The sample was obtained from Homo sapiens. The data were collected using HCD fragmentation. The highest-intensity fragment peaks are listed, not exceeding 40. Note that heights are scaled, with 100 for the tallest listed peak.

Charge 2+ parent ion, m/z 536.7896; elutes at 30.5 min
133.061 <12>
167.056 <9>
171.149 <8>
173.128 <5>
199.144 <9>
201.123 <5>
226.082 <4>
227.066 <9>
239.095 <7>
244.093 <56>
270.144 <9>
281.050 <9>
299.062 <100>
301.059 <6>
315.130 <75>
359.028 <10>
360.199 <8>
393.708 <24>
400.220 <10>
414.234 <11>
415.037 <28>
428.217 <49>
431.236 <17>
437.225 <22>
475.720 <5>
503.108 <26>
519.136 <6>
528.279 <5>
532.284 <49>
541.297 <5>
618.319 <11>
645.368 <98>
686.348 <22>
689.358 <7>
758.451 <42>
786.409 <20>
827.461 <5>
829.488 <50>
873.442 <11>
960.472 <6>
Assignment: N[+0.9840]QAILTAANR
ID confidence: moderate
Could also be: NQ[+0.9840]AILTAANR (very weak)
Taxon: Homo sapiens
Labelled peaks (best match):
133.061 <12> "?"
167.056 <9> "?"
171.149 <8> "?"
173.128 <5> "?"
199.144 <9> "?"
201.123 <5> "?"
226.082 <4> "b2-H2O"
227.066 <9> "b2-NH3"
239.095 <7> "?"
244.093 <56> "b2"
270.144 <9> "?"
281.050 <9> "?"
299.062 <100> "?"
301.059 <6> "?"
315.130 <75> "b3"
359.028 <10> "?"
360.199 <8> "y3"
393.708 <24> "?"
400.220 <10> "a4"
414.234 <11> "?"
415.037 <28> "?"
428.217 <49> "b4"
431.236 <17> "y4"
437.225 <22> "?"
475.720 <5> "?"
503.108 <26> "?"
519.136 <6> "?"
528.279 <5> "precursor-NH3(2+)"
532.284 <49> "y5"
541.297 <5> "b5"
618.319 <11> "?"
645.368 <98> "y6"
686.348 <22> "?"
689.358 <7> "?"
758.451 <42> "y7"
786.409 <20> "?"
827.461 <5> "?"
829.488 <50> "y8"
873.442 <11> "?"
960.472 <6> "?"